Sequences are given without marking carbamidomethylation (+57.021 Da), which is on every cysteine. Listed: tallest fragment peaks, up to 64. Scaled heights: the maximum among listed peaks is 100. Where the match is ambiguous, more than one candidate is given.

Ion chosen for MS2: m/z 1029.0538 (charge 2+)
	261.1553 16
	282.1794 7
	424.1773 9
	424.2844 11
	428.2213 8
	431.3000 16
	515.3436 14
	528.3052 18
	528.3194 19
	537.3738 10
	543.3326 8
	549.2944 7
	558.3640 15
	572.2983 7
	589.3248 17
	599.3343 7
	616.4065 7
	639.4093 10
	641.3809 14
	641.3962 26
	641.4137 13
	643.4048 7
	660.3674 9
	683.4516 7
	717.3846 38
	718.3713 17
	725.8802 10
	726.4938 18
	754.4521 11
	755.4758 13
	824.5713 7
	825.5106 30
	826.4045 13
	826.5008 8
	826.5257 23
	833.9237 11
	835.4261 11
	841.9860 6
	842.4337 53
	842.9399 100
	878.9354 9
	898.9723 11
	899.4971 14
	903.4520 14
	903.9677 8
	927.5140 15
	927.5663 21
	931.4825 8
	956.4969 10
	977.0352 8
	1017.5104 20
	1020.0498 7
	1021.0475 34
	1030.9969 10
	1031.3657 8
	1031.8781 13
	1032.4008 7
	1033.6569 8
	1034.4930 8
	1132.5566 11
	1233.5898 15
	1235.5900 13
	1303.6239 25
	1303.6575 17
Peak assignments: y5 at 589.32, y6 +A at 660.37, y7 +G at 717.38, y8 +W at 903.45, y9 +N at 1017.51, y12 +ATN at 1303.62, y16^2 at 842.43, y17^2 +L at 898.97, b2 +IF at 261.16, b6 at 641.40, b8 +LA at 825.51, y5-NH3 at 572.30, y16-NH3^2 at 833.92, parent-H2O^2 at 1020.05, internal-LPA at 282.18, internal-WGAL at 428.22, y16^2 M+1 at 842.94
Interpretation: IFLPAVLATNNWGALNQSK
P(correct): 0.99
Explained intensity: 41%
Bond coverage: 10 of 18
Measured neutral mass: 2056.093 Da
Specificity: one end was not made by the enzyme
Residues whose order the peaks leave open: I1-F2, P4-V6, T9-N10, L15-K19

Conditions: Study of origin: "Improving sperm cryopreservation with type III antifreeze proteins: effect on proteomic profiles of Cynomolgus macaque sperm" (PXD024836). Recorded for this sample: organism: Macaca fascicularis; material: sperm. Proteins were cut into peptides with trypsin. The measurements were made on timsTOF Pro.